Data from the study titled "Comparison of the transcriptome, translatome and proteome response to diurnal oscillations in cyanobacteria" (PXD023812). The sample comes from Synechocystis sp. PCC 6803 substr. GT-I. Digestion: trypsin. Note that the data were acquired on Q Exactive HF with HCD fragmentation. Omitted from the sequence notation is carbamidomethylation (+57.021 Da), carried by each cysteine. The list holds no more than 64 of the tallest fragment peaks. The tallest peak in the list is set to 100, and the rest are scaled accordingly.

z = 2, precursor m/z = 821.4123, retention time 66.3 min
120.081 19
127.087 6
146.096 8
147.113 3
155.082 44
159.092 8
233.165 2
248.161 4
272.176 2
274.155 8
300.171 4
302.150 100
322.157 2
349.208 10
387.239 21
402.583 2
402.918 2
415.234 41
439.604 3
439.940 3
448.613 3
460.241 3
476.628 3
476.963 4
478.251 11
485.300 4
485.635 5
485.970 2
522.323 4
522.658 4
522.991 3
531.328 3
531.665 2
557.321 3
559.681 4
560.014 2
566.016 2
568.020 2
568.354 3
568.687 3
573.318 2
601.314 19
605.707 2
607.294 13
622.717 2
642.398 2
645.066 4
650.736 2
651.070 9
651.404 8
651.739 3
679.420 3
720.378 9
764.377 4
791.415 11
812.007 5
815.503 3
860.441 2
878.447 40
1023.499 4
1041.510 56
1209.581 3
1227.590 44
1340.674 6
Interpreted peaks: 302.15 b3 | 1041.51 y9 | 155.08 b2 | 1227.59 y10 | 415.23 b4 | 878.45 y8 | 387.24 a4 | 120.08 imm. F | 601.31 b5 | 607.29 y5 | 478.25 y4 | 791.42 y7 | 349.21 y3 | 720.38 y6 | 159.09 imm. W | 274.16 a3 | 1340.67 y11 | 127.09 a2 | 764.38 b6 | 1023.50 y9-H2O | 300.17 internal LW | 248.16 y2 | 1209.58 y10-H2O | 460.24 y4-H2O | 147.11 y1 | 573.32 a5 | 272.18 internal LW-CO | 860.44 y8-H2O
Leading candidate: (+26.02)-AGFLWYSALEETTK (highly likely, 90%)
PTMs: an acetaldehyde adduct on the N-terminus | Theoretical neutral mass: 1640.8086 Da | Precursor mass error: +0.9 ppm | Backbone bonds with an ion: 12 of 13 | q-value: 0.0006 | Organism: Synechocystis sp. | Measured neutral mass: 1640.810 Da | Order not shown by the fragments: A1-G2